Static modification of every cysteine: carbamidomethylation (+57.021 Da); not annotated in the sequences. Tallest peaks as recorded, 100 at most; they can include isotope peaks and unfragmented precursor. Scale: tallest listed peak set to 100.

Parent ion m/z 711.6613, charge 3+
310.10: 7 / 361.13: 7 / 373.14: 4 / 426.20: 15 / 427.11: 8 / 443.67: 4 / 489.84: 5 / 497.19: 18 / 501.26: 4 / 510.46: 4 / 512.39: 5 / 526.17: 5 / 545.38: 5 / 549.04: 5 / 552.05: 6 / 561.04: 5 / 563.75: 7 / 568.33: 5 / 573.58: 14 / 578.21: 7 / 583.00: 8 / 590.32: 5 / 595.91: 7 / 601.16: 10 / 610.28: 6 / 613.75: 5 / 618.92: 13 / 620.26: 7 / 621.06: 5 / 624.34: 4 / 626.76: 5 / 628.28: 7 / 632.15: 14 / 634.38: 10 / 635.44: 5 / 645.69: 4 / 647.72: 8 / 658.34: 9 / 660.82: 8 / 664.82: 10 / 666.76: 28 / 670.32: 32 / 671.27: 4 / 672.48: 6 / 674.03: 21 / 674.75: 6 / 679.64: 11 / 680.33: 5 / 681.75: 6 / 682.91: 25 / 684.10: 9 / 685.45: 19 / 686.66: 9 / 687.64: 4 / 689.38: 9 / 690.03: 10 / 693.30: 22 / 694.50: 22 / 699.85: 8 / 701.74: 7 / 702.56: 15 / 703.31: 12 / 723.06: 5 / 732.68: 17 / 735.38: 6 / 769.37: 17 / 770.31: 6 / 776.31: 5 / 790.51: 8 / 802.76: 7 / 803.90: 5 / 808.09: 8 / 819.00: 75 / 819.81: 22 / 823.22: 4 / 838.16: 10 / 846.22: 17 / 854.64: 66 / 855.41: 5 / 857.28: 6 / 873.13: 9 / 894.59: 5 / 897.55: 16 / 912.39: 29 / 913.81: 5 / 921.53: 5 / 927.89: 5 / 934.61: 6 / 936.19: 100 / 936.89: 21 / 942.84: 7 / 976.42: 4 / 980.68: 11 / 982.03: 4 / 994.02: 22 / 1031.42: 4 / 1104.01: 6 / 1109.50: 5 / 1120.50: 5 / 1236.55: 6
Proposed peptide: FDYAGGFHNVQQVSASDYK
Reliability: almost certain, 99%
Elemental formula: C96H133N25O31
Monoisotopic mass: 2131.9599 Da
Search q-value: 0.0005
Protein's organism: Ceratopteris richardii
Neutral mass: 2131.962 Da
Interpreted peaks:
mz,ion
936.19,y17++
819.00,y15++
854.64,y16++
670.32,y6
912.39,b17++
682.91,b12++
674.03,b12-H2O++
497.19,b4
769.37,y7
732.68,b13++
897.55,y8
426.20,b3
618.92,b11++
790.51,y14++
310.10,y2
1236.55,b11
770.31,y7 13C
512.39,y4
671.27,y6 13C

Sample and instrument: The specimen is from Ceratopteris richardii. The enzyme used for digestion was trypsin. Instrument | Orbitrap Fusion. Fragments were measured at unit resolution, so match them within 0.5 m/z.